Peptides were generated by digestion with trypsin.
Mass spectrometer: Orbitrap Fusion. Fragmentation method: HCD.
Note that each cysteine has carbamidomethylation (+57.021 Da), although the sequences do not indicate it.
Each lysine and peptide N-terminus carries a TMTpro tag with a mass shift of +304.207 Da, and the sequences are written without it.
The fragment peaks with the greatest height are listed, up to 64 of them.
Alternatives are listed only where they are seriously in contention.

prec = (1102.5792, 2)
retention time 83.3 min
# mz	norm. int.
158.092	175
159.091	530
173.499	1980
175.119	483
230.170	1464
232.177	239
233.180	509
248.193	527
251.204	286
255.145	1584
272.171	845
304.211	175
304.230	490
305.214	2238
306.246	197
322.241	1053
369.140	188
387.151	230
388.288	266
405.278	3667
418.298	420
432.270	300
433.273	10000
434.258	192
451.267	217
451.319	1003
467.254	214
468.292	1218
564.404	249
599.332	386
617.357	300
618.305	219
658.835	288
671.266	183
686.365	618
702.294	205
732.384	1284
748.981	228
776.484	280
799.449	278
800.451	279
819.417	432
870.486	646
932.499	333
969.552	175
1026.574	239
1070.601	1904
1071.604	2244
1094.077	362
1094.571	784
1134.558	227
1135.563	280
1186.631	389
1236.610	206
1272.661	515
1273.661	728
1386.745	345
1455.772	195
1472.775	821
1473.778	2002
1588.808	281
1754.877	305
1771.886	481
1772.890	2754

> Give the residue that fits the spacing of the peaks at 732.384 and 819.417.
It works out to 87.033, which fits serine (S) (residue mass 87.032).

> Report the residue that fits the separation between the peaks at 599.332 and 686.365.
For a gap of 87.033, the match is serine (S), with residue mass 87.032.

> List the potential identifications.
QPSDSISDTVALSMPVPR (secure)

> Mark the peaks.
b1	433.273
a1	405.278
y10 13C	1071.604
cleaved tag	305.214
y10	1070.601
y2-NH3	255.145
b4	732.384
y4	468.292
y2	272.171
y14	1472.775
precursor-NH3++ 13C	1094.571
y12 13C	1273.661
y8	870.486
y6	686.365
y12	1272.661
y1	175.119
y17	1771.886
b5	819.417
y5	599.332
precursor-NH3++	1094.077
b6	932.499
y17-NH3	1754.877
b3	617.357
b13-NH3	1588.808
b8 13C	1135.563
y7 13C	800.451
y7	799.449
internal PSDS	387.151
b8	1134.558
y4-NH3	451.267
y9	969.552
y1-NH3	158.092